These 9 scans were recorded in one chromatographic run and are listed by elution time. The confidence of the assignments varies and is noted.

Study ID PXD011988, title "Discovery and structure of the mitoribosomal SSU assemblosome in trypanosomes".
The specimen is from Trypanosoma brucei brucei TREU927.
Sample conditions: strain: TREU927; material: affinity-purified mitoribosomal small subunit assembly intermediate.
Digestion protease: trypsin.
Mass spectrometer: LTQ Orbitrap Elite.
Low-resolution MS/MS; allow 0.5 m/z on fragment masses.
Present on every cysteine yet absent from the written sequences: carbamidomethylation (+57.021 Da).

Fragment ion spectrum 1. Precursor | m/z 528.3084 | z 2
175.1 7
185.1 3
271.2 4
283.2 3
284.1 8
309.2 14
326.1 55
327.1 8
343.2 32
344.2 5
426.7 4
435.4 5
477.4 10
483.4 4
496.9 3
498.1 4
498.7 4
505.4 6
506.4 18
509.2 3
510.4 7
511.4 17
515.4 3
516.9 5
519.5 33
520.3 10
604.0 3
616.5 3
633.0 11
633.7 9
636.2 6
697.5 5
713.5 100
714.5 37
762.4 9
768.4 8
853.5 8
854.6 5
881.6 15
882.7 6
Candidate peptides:
#1 WRPGTVALR - very high
Modified residues: none; Monoisotopic mass: 1054.6036 Da; Mass error: -1.3 ppm; Source protein: Histone H3 variant (Tb10.61.1090, Q387X7); Precursor neutral mass: 1054.602 Da; Residues the ladder does not order: G4-V6
Ion assignments:
mz,ion
175.1,y1
309.2,y6++
326.1,b2-NH3
343.2,b2
435.4,y8++
519.5,prec-H2O++
520.3,prec-NH3++
616.5,y6
697.5,b6
713.5,y7
714.5,y7 isotope
768.4,b7
853.5,a8
881.6,b8
882.7,b8 isotope

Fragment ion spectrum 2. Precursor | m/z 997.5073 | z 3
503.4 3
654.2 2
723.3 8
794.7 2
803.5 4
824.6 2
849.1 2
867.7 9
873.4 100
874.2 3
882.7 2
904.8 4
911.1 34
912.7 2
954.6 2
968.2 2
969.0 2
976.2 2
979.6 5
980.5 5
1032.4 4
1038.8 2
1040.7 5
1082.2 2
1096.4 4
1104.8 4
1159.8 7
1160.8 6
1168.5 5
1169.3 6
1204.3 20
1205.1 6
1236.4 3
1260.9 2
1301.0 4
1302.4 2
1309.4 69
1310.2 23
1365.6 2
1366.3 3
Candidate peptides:
#1 LFLPIAQQQQQQQQQQQQQQHMQK - high
Modified residues: none; Monoisotopic mass: 2989.4941 Da; Mass error: +2.0 ppm; Source protein: CFA20 domain-containing protein (Tb10.70.5560, Q38C25); Precursor neutral mass: 2989.500 Da; Residues the ladder does not order: L1-F2, Q9-K24
Ion assignments:
mz,ion
867.7,y21-NH3+++
873.4,y21+++
911.1,y22+++
1040.7,y16++
1104.8,y17++
1168.5,y18++
1204.3,y19++
1260.9,y20++
1309.4,y21++
1365.6,y22++

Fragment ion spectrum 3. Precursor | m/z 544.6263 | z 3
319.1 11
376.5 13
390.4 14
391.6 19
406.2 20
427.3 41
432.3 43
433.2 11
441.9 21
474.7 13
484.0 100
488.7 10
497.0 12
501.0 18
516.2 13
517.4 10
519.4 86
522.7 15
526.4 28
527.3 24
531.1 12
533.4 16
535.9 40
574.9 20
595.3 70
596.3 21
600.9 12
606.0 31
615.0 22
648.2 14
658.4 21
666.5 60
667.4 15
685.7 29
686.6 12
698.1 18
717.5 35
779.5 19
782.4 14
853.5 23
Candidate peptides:
#1 VVNEPTAAALAYGLDK - very high
Modified residues: none; Monoisotopic mass: 1630.8566 Da; Mass error: +0.3 ppm; Source protein: Heat shock 70 kDa protein, mitochondrial, putative (Tb06.4F7.750, Q585X3); Precursor neutral mass: 1630.857 Da; Residues the ladder does not order: N3-T6, G13-K16
Ion assignments:
mz,ion
390.4,y7++
427.3,b9++
432.3,y4
433.2,y4 isotope
484.0,b10++
497.0,y10++
519.4,b11++
595.3,y5
596.3,y5 isotope
600.9,b12++
666.5,y6
667.4,y6 isotope
717.5,y14++
779.5,y7
782.4,b8
853.5,b9

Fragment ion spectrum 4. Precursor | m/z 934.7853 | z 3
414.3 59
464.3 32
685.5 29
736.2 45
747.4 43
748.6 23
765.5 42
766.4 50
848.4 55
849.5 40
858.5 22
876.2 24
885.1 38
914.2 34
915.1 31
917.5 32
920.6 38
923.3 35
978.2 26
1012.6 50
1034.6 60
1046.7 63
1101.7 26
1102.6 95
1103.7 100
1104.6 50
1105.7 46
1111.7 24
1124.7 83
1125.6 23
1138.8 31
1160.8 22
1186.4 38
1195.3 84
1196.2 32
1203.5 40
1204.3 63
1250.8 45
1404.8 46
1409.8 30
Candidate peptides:
#1 GPNGASAGVGAQHSQCFAAWYASIPGLK - high
Modified residues: only the fixed ones; Monoisotopic mass: 2801.3344 Da; Mass error: -0.1 ppm; Source protein: Pyruvate dehydrogenase E1 component subunit beta (Tb03.30P12.440, Q57ZD2); Precursor neutral mass: 2801.334 Da; Residues the ladder does not order: G1-A5, S6-A7, G8-V9, G10-A18, A22-S23, P25-K28
Ion assignments:
mz,ion
414.3,y4
685.5,y7
848.4,y8
876.2,b19-H2O++
885.1,b19++
978.2,b20++
1034.6,y9
1046.7,y19++
1105.7,y10
1124.7,y21++
1138.8,b23++
1195.3,b24++
1203.5,y23++

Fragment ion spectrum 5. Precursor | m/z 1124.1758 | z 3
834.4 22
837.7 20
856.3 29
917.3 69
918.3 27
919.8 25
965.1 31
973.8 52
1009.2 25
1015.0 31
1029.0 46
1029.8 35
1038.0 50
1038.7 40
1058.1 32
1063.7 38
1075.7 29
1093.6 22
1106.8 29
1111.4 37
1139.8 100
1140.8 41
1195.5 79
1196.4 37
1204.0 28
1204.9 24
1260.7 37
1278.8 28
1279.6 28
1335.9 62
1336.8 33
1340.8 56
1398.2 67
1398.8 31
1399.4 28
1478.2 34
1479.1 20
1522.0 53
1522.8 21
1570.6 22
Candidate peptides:
#1 EAESCDCLQGFQICHSLGGGTGSGMGTLLISK - high
Modified residues: only the fixed ones; Monoisotopic mass: 3369.5098 Da; Mass error: -1.2 ppm; Source protein: Tubulin beta chain (TB927.1.2330, Q4GYY6); Precursor neutral mass: 3369.506 Da; Residues the ladder does not order: E1-C5, D6-L8, C14-L17, G20-T21, G22-S23, G24-K32
Ion assignments:
mz,ion
834.4,b7-H2O
917.3,y19++
919.8,y9
973.8,y20++
1038.0,y21++
1063.7,y11
1075.7,b19++
1093.6,b9
1111.4,y22++
1139.8,y23++
1204.0,y24++
1278.8,y14
1279.6,b11-H2O
1335.9,y15
1336.8,y15 isotope
1398.2,y27++

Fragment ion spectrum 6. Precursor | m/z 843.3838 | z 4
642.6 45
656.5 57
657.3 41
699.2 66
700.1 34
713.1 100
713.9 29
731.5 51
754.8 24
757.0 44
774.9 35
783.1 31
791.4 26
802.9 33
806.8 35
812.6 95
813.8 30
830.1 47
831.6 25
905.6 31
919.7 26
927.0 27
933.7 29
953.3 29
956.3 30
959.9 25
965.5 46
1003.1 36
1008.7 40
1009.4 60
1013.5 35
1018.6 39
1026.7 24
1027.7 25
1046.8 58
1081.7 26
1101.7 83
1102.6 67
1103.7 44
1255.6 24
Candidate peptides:
#1 EAESCDCLQGFQICHSLGGGTGSGMGTLLISK - low
Precursor neutral mass: 3369.506 Da
Ion assignments:
mz,ion
731.5,y7
802.9,y24+++
919.7,y9
953.3,b16-H2O++ or b16-NH3++
965.5,b8
1018.6,b17++

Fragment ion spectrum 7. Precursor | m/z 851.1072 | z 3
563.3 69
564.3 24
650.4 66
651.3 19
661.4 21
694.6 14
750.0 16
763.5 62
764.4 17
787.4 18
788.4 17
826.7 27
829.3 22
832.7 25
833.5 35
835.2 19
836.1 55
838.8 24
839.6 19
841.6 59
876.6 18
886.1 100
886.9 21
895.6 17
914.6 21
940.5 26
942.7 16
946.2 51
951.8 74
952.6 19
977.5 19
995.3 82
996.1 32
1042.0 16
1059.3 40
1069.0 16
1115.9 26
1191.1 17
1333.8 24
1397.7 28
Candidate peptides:
#1 QVAGLTNDTAGDGTTTATILSGAIFR - high
Modified residues: none; Monoisotopic mass: 2550.2926 Da; Mass error: +2.8 ppm; Source protein: Chaperonin Hsp60, mitochondrial, putative (Tb11.01.6680, Q381T1); Precursor neutral mass: 2550.300 Da; Residues the ladder does not order: Q1-L5, T6-T9, A10-A17, G22-A23, F25-R26
Ion assignments:
mz,ion
563.3,y5
564.3,y5 isotope
650.4,y6
763.5,y7
764.4,y7 isotope
826.7,y17++
838.8,b18++
876.6,y8
886.1,b19-H2O++
942.7,b20-H2O++
951.8,b20++
977.5,y9
995.3,b21++
1042.0,y21++
1059.3,b23++
1115.9,b24++

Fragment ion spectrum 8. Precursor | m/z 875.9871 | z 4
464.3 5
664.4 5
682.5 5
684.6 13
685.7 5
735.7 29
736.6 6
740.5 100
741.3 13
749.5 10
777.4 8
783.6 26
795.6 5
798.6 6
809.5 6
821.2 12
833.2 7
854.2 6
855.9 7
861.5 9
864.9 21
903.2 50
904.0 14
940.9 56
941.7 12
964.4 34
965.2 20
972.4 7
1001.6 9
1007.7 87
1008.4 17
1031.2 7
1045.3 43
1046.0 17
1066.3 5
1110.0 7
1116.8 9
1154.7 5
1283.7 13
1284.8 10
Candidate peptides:
#1 GPTLLEALDMLEPPVRPSDKPLRLPLQDVYK - high
Modified residues: none; Monoisotopic mass: 3499.9113 Da; Mass error: +2.3 ppm; Precursor neutral mass: 3499.919 Da; Residues the ladder does not order: G1-L4, L5-E6, P13-D19, K20-K31
Ion assignments:
mz,ion
464.3,b5-H2O
664.4,b7-H2O
682.5,b7
735.7,y12++
740.5,y19+++
795.6,b8
821.2,y21+++
864.9,y22+++
903.2,y23+++
940.9,y24+++
964.4,y25+++
1007.7,b19-H2O++ or y26+++
1045.3,y27+++
1110.0,y19++
1154.7,b11
1283.7,b12
1284.8,b12 isotope

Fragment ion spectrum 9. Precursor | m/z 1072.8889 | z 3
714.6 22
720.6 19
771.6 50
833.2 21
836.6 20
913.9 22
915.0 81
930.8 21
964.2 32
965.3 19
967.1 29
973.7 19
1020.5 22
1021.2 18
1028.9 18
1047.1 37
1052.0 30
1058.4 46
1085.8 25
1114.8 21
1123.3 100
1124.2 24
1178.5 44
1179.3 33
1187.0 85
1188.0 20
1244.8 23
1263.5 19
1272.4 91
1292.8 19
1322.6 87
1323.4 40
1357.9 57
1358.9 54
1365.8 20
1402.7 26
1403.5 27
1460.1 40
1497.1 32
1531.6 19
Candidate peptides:
#1 LADNCTGLQGFLVYHAVGGGTGSGLGALLLER - high
Modified residues: only the fixed ones; Monoisotopic mass: 3215.6397 Da; Mass error: +1.6 ppm; Source protein: Tubulin alpha chain (TB927.1.2340, Q4GYY5); Precursor neutral mass: 3215.645 Da; Residues the ladder does not order: L1-N4, T6-L8, Q9-F11, V13-Y14, H15-V17, G18-T21, S23-L25, A27-R32
Ion assignments:
mz,ion
714.6,y6
771.6,y7
833.2,y18++
930.8,b17++
964.2,y20++
973.7,b9 or y29+++
1020.5,y21++
1028.9,y10
1085.8,y11
1187.0,y24++
1322.6,y27++
1357.9,y15
1358.9,y15 isotope
1402.7,y28++